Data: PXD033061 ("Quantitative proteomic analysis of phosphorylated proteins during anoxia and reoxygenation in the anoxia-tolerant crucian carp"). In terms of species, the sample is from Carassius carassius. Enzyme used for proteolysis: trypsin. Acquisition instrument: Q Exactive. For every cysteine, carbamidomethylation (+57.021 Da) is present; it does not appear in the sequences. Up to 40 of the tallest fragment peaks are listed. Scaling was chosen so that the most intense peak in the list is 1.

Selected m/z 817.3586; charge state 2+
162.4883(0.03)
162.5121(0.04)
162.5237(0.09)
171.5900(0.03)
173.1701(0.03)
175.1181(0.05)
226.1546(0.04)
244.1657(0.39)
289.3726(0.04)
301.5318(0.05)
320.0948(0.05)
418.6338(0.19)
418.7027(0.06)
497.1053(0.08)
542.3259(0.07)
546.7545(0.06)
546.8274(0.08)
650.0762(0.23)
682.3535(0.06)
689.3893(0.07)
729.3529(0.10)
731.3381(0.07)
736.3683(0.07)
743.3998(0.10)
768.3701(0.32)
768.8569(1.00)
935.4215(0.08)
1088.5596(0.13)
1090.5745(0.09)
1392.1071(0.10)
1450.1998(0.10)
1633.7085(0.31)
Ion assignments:
ion	m/z
y2	244.1657
y5	542.3259
y6	689.3893
y12^2	731.3381
b3	320.0948
y2-H2O	226.1546
y10-H3PO4	1088.5596
y12-H3PO4^2	682.3535
parent-H3PO4^2	768.3701
parent	1633.7085
Candidate: GDM(ox)KGS(ph)CLFGQLPK
Chance of being right: 90%
PTMs: oxidation on M3 and phosphorylation on S6
Molecular formula: C66H109N18O24PS2
Intensity explained: 36%
Backbone bonds with an ion: 5 of 13
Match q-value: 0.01
Order not fixed by the main ion series: G1-D2, K4-L8, G10-L12, P13-K14